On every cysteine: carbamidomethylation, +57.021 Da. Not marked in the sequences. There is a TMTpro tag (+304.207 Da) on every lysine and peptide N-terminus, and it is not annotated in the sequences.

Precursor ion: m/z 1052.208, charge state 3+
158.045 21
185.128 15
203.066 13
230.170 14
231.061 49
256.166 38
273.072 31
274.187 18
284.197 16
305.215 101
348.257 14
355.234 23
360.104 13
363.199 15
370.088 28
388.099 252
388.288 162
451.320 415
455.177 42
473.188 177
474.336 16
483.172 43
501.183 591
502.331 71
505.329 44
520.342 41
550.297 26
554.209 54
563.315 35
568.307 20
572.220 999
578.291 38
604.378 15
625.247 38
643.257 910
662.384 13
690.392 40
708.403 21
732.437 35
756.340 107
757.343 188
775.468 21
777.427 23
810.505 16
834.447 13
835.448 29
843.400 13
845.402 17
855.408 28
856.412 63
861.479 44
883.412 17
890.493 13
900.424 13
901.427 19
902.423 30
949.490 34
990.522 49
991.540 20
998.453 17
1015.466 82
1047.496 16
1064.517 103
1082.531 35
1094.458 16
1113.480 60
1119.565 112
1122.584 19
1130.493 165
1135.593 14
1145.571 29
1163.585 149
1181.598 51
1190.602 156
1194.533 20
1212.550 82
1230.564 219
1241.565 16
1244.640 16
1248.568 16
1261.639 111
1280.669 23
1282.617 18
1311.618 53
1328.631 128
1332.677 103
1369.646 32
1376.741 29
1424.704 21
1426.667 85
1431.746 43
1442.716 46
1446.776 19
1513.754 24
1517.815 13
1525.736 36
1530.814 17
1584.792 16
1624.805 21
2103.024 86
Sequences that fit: {"LWQEEEAAAVVVVGSCMTDLVSLTSR": "90%"}
Mods: only the fixed ones | Formula: C130[13C]7H225N33[15N]2O45S2 | Theoretical neutral mass: 3153.6011 Da | Matched intensity: 15% | Backbone bonds with an ion: 21 of 25 | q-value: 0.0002 | Measured neutral mass: 3153.602 Da | Order not shown by the fragments: L1-W2, S22-L23, T24-R26
Labelled peaks:
b7	1190.602
b6	1119.565
b8	1261.639
b9	1332.677
intact tag	305.215
y13	1426.667
b5	990.522
b4	861.479
b10	1431.746
y14	1525.736
b3	732.437
y5	563.315
y12	1369.646
y15	1624.805
y7	775.468
y9	991.540
y10	1122.584
y11	1282.617
b11	1530.814
y3	363.199
b2	604.378
y8	890.493
y6	662.384

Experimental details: The sample material stems from Rattus norvegicus. Sample details: material: hippocampus; time: aged (70 weeks old at start); tmt mix: ethanol gavage and water gavage rats; fraction: 6. Proteins were digested with trypsin. Data were collected on Q Exactive HF.